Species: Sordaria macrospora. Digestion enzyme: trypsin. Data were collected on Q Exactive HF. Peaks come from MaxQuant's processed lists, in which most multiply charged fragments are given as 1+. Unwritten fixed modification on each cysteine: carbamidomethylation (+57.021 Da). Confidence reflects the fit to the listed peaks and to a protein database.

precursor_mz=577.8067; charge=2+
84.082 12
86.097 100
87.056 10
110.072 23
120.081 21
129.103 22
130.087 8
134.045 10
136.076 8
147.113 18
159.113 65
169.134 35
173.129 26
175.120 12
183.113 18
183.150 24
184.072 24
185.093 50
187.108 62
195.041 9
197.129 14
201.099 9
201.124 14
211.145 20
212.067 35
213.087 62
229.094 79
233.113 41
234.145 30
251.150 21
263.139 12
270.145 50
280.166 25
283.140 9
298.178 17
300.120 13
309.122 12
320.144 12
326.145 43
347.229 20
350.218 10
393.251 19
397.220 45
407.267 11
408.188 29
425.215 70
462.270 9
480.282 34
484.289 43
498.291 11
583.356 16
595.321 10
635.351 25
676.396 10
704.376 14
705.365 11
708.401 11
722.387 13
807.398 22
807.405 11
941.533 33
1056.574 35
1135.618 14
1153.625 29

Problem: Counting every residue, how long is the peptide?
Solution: 11 residues long.

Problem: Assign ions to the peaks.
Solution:
134.045	y1
233.113	y2
320.144	y3
229.094	b2
326.145	b3
425.215	b4
635.351	b6
722.387	b7
212.067	b2-NH3
309.122	b3-NH3
408.188	b4-NH3
704.376	b7-H2O
705.365	b7-NH3
87.056	a1
201.099	a2
397.220	a4
280.166	int PIS-H2O
298.178	int PIS
407.267	int PVPI
498.291	int PISIS
86.097	imm(L/I)

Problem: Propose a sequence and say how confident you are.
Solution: NNPVPISISVD
Conf.: firm
Lower-ranked matches: none in contention

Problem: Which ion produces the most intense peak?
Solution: The ion at m/z 86.097 is imm(L/I), corresponding to the immonium ion of leucine or isoleucine.

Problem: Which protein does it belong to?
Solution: Biotin carboxylase (SMACR_09567, A0A8S8ZG96), residues 1838 to 1848.

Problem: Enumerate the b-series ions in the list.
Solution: b2, b3, b4, b6 and b7.